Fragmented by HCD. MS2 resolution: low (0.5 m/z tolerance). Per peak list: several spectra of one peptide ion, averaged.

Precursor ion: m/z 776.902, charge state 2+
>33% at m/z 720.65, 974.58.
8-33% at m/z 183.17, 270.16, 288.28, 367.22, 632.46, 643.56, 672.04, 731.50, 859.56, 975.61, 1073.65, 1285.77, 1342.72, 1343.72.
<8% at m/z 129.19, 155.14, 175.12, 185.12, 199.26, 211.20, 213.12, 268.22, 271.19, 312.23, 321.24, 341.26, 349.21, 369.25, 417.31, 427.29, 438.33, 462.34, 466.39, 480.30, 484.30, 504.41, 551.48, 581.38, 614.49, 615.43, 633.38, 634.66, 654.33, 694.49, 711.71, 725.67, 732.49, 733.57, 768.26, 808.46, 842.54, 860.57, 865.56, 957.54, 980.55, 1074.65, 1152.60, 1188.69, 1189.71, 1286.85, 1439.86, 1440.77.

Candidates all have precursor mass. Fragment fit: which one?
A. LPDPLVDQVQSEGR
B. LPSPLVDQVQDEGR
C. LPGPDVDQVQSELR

C fits best. b and y ions matched in the spectrum: 7 for A, 6 for B and 20 for C.

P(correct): 0.99
Ion assignments: {"175.12": "y_1", "183.17": "a_2", "211.20": "b_2", "268.22": "b_3", "270.16": "y_2-H2O", "288.28": "y_2", "417.31": "y_3", "462.34": "b_5-H2O", "480.30": "b_5", "504.41": "y_4", "551.48": "a_6", "614.49": "y_5-H2O", "615.43": "y_5-NH3", "632.46": "y_5", "633.38": "y_5 13C", "643.56": "y_11²⁺", "672.04": "y_12²⁺", "694.49": "b_7", "720.65": "y_13²⁺", "731.50": "y_6", "732.49": "y_6 13C", "842.54": "y_7-NH3", "859.56": "y_7", "860.57": "y_7 13C", "957.54": "y_8-NH3", "974.58": "y_8", "975.61": "y_8 13C", "1073.65": "y_9", "1074.65": "y_9 13C", "1188.69": "y_10", "1189.71": "y_10 13C", "1285.77": "y_11", "1286.85": "y_11 13C", "1342.72": "y_12", "1343.72": "y_12 13C", "1439.86": "y_13", "1440.77": "y_13 13C"}